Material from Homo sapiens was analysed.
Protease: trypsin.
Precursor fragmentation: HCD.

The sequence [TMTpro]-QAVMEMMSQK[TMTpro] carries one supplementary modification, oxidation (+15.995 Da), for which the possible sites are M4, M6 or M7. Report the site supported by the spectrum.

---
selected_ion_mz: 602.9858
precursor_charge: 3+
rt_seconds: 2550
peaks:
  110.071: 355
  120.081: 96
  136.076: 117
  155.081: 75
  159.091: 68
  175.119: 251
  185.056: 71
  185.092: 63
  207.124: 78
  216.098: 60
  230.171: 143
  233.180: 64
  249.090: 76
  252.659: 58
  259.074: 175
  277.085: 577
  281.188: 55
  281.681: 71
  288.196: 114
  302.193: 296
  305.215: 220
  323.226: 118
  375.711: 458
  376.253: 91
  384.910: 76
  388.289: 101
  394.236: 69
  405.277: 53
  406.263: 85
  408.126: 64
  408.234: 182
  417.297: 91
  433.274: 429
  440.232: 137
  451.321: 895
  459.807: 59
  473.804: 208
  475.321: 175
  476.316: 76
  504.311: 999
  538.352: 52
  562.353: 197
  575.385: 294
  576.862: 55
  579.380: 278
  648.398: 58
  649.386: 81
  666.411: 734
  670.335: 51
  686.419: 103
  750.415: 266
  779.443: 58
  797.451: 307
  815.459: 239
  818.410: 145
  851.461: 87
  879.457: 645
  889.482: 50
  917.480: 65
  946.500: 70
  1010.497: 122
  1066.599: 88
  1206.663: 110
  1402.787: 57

The assignment to M4 agrees with b4 at 750.415 and b5 at 879.457, while the assignment to M6 does not. Placement on M4 fits b4 at 750.415, y4 at 797.451 and b5 at 879.457; placement on M7 does not. Localized to M4: [TMTpro]-QAVM[Oxidation]EMMSQK[TMTpro].

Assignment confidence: 0.99
Fragment ions: 451.321 (y1) | 579.380 (y2) | 666.411 (y3) | 797.451 (y4) | 433.274 (b1) | 504.311 (b2) | 750.415 (b4) | 879.457 (b5) | 1010.497 (b6) | 562.353 (y2-NH3) | 281.681 (y2-NH3++) | 648.398 (y3-H2O) | 649.386 (y3-NH3) | 779.443 (y4-H2O) | 686.419 (b4-CH4SO) | 815.459 (b5-CH4SO) | 946.500 (b6-CH4SO) | 405.277 (a1) | 476.316 (a2) | 575.385 (a3) | 851.461 (a5) | 216.098 (int. SQ) | 249.090 (int. M[Oxidation]E-CO) | 259.074 (int. M[Oxidation]E-H2O) | 277.085 (int. M[Oxidation]E) | 408.126 (int. M[Oxidation]EM) | 305.215 (cleaved tag)